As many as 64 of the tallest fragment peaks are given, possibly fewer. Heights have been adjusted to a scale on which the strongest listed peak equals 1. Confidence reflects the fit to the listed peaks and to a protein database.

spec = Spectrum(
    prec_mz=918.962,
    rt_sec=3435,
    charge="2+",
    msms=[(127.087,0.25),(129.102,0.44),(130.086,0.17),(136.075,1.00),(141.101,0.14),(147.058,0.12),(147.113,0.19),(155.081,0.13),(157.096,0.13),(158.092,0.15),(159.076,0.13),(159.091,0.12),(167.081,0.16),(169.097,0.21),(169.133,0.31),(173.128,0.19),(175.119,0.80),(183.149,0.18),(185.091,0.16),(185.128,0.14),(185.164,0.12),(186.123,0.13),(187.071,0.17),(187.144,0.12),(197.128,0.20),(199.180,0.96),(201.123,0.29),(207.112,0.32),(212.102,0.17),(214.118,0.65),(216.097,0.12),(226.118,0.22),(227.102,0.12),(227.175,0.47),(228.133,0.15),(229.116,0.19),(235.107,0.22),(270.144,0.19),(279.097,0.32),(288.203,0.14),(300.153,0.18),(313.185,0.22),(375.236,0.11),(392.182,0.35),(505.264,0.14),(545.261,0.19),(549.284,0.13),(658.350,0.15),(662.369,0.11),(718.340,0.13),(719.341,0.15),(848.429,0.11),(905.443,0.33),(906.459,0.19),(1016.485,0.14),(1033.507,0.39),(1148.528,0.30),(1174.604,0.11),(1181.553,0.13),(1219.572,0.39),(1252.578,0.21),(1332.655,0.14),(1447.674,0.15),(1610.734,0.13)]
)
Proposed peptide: LIYDLADQGGELC(+71.04)SLR
Confidence: highly likely, 90%
Mods: propionamide on C13; Calculated mass: 1835.9087 Da; Backbone bonds with an ion: 13 of 15; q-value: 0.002
Fragment matches:
136.08	Imm-Y
158.09	y(1)-NH3
159.08	int(AD-CO)
173.13	int(SL-CO)
175.12	y(1)
185.13	int(LA)
187.07	int(AD)
199.18	a(2)
201.12	int(SL)
227.18	b(2)
229.12	int(DL)
279.10	int(YD)
288.20	y(2)
300.15	int(DLA)
375.24	y(3)
392.18	int(IYD)
505.26	b(4)
549.28	y(4)
662.37	y(5)
848.43	y(7)
905.44	y(8)
1016.49	y(9)-NH3
1033.51	y(9)
1148.53	y(10)
1219.57	y(11)
1332.66	y(12)
1447.67	y(13)
1610.73	y(14)

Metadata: Proteins were subjected to digestion with trypsin. Fragmentation was done with HCD.